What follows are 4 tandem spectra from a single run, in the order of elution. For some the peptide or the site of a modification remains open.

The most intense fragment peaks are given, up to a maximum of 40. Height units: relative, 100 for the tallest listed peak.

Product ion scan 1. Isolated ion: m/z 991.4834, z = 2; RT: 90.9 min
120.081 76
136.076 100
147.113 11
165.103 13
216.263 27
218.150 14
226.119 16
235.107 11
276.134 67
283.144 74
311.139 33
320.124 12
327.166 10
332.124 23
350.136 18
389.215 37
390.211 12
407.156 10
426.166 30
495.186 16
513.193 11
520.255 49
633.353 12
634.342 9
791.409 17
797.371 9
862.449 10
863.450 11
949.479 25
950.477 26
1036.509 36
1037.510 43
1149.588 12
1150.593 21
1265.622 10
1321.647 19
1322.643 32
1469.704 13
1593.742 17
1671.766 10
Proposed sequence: unassigned

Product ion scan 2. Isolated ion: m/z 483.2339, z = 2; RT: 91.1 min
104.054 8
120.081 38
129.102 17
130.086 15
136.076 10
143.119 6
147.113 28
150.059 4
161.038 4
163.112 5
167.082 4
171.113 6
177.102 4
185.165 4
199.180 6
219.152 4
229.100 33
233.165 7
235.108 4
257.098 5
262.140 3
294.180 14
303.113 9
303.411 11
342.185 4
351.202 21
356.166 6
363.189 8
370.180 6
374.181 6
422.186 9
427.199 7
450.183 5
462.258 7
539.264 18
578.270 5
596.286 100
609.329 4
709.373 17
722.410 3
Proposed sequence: C[+39.9949]LLGGMGFK
Estimated probability: 75%
Alternative assignments: anything else, probability 25%
Peaks accounted for: 104.054 imm. M, 120.081 imm. F, 129.102 y1-H2O, 130.086 y1-NH3, 143.119 internal-LG-CO, 147.113 y1, 171.113 internal-LG, 229.100 a2, 257.098 b2, 294.180 y2, 303.113 internal-GGMG, 342.185 a3, 351.202 y3, 370.180 b3, 427.199 b4, 539.264 y5, 596.286 y6, 709.373 y7

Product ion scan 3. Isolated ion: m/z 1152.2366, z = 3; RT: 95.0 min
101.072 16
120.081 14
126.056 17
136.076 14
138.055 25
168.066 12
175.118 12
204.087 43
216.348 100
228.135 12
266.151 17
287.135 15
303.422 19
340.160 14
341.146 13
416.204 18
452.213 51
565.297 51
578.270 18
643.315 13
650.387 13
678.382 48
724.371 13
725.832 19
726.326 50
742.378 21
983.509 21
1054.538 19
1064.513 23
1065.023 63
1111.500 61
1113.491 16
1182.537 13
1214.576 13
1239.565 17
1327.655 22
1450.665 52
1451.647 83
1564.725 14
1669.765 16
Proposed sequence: SAQLGDAVQLAC[+57.0215]LPPAGEILPNGAPC[+57.0215]YISGW[+15.9949]GR
Estimated probability: 35%
Alternative assignments: anything else, probability 65%
Peaks accounted for: 101.072 imm. Q, 136.076 imm. Y, 175.118 y1, 266.151 internal-PPA, 287.135 b3, 340.160 internal-PNGA, 416.204 y3-H2O, 452.213 internal-PPAGE, 565.297 internal-PPAGEI, 578.270 y5, 643.315 b7, 724.371 b8-H2O, 725.832 y13 2+, 742.378 b8, 983.509 b10, 1054.538 b11, 1064.513 y20 2+, 1111.500 y9, 1182.537 y10, 1214.576 b12, 1239.565 y11, 1327.655 b13, 1450.665 y13

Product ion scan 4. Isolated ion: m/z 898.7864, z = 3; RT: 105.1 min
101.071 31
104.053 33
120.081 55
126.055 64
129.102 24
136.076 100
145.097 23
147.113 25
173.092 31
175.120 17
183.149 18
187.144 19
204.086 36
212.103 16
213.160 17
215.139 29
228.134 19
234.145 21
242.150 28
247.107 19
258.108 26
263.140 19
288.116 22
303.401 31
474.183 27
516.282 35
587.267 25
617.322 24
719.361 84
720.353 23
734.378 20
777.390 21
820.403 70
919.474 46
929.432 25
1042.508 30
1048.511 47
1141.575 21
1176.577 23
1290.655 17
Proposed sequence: ATDADINDILVYTLQEVTPN[+203.0794]ASK
Estimated probability: 80%
Alternative assignments: ATDADINDILVYTLQEVT[+203.0794]PNASK, probability 5%; anything else, probability 15%
These differ only in where the modification sits.
Peaks accounted for under the best match: 101.071 imm. Q, 129.102 y1-H2O, 136.076 imm. Y, 145.097 a2, 147.113 y1, 173.092 b2, 187.144 internal-TL-CO, 213.160 internal-LV, 215.139 internal-TL, 228.134 internal-IN, 234.145 y2, 242.150 internal-LQ, 258.108 internal-QE, 263.140 internal-VY, 288.116 b3, 474.183 b5, 587.267 b6, 719.361 y5, 777.390 y12 2+, 820.403 y6, 919.474 y7, 1042.508 b10, 1048.511 y8, 1141.575 b11, 1176.577 y9

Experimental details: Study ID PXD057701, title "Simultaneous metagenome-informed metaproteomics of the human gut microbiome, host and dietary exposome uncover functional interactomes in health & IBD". The study's record names Homo sapiens and Mus musculus. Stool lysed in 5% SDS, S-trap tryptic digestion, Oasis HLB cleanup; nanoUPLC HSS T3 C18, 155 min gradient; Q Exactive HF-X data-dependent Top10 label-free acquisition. Peptides were produced with trypsin as the protease. Precursors were fragmented using HCD.